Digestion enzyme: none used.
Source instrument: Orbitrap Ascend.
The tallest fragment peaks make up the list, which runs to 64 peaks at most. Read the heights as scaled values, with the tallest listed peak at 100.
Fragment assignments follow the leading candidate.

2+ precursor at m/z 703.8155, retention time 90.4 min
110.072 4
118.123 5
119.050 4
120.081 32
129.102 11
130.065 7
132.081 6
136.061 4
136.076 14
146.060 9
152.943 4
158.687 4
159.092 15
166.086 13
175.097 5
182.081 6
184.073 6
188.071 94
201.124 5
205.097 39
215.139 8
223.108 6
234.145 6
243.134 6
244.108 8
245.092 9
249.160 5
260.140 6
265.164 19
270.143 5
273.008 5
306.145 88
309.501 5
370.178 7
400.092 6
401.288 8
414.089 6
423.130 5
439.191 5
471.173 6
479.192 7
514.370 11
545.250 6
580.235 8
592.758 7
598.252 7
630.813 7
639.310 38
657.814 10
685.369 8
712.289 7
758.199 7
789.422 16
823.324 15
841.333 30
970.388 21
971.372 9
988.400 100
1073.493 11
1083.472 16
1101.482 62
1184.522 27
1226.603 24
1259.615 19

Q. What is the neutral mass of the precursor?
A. 1405.616 Da, i.e. (m/z − 1.00728) × 2.

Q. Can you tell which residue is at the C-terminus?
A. Tryptophan (W)

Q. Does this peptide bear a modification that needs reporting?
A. None to report.

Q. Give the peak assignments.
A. 110.072 [imm. H], 120.081 [imm. F], 159.092 [imm. W], 205.097 [y1+], 215.139 [int. IT], 306.145 [y2+], 479.192 [b4-H2O+], 580.235 [b5-H2O+], 598.252 [b5+], 712.289 [b6+], 823.324 [b7-H2O+], 841.333 [b7+], 970.388 [b8-H2O+], 971.372 [b8-NH3+], 988.400 [b8+], 1073.493 [a9+], 1083.472 [b9-H2O+], 1101.482 [b9+], 1184.522 [b10-H2O+]

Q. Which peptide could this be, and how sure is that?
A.
- EETHTNEFITW [confident, 99%]